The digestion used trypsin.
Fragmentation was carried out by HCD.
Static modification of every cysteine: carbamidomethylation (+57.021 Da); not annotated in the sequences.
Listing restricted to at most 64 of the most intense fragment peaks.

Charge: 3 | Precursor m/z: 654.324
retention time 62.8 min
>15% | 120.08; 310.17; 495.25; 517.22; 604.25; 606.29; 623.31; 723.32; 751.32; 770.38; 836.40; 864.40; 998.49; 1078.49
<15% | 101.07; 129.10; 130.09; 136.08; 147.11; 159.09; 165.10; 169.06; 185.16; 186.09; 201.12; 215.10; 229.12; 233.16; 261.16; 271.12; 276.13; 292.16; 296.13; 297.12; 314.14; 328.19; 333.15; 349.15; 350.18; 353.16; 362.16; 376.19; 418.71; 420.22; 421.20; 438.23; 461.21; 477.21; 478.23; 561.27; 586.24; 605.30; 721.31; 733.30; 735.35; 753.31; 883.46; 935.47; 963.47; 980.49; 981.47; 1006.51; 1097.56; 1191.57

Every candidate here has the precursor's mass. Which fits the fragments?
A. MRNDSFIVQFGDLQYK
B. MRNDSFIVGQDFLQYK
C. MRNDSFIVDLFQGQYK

Choice C (MRNDSFIVDLFQGQYK). Ion types: b and y; matched: 10 for A, 10 for B and 16 for C.

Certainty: 0.99
Ion assignments: 101.07 imm. Q, 120.08 imm. F, 129.10 y1-H2O, 130.09 y1-NH3, 136.08 imm. Y, 147.11 y1, 186.09 internal QG, 201.12 internal DL-CO, 215.10 internal VD, 229.12 internal DL, 233.16 internal FI-CO, 261.16 internal FI, 271.12 b2-NH3, 276.13 internal FQ, 292.16 y2-H2O, 310.17 y2, 314.14 internal QGQ, 328.19 internal IVD, 333.15 internal FQG, 349.15 internal GQY, 376.19 internal DLF, 420.22 y3-H2O, 421.20 y3-NH3, 438.23 y3, 461.21 internal FQGQ, 477.21 internal QGQY, 478.23 y4-NH3, 495.25 y4, 517.22 b4, 586.24 b5-H2O, 604.25 b5, 606.29 y5-NH3, 623.31 y5, 723.32 a6, 733.30 b6-H2O, 751.32 b6, 770.38 y6, 836.40 a7, 864.40 b7, 883.46 y7, 935.47 a8, 963.47 b8, 981.47 y8-NH3, 998.49 y8, 1078.49 b9, 1097.56 y9, 1191.57 b10